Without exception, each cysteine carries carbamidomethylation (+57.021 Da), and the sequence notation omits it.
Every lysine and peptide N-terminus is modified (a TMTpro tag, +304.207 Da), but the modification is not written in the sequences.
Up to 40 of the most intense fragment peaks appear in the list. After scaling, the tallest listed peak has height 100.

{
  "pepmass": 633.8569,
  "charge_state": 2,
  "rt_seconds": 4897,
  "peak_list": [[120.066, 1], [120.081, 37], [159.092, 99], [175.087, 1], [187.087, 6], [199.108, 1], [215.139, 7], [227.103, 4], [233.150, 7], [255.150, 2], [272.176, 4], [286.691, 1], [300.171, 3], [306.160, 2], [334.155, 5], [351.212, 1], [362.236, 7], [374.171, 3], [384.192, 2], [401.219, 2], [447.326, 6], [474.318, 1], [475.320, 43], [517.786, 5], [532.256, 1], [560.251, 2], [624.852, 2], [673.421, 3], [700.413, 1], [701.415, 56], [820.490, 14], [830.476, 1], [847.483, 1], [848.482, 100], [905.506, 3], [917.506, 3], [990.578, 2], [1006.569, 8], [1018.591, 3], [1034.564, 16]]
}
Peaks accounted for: 120.066 = y1; 233.150 = y2; 362.236 = b1; 475.320 = b2; 701.415 = b4; 848.482 = b5; 1034.564 = b6; 215.139 = y2-18; 401.219 = y3-18; 830.476 = b5-18; 447.326 = a2; 673.421 = a4; 820.490 = a5; 1006.569 = a6; 624.852 = prec-18(2+); 199.108 = int(PE-28); 227.103 = int(PE); 272.176 = int(WL-28); 300.171 = int(WL); 306.160 = int(FW-28); 334.155 = int(FW); 374.171 = int(PEF); 560.251 = int(PEFW); 120.081 = immonium F; 159.092 = immonium W
Peptide candidates:
* GIPEFWLT	very high
Modifications: only the fixed ones
Theoretical neutral mass: 1265.6981 Da
Error: +0.9 ppm
Bond coverage: 6 of 7
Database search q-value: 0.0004
Protein's organism: Mus musculus
Precursor neutral mass: 1265.699 Da
Specificity: one end was not made by the enzyme

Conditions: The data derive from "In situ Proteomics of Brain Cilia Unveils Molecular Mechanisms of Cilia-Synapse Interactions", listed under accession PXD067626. The sample under study is from Mus musculus. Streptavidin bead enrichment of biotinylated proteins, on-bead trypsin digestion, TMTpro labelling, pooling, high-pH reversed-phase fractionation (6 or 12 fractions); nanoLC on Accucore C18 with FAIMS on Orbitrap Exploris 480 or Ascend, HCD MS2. Conditions of this sample: extract: streptavidin-enriched biotinylated proteins; fraction: fraction 8. Cleavage enzyme: trypsin. The spectra were recorded with HCD fragmentation.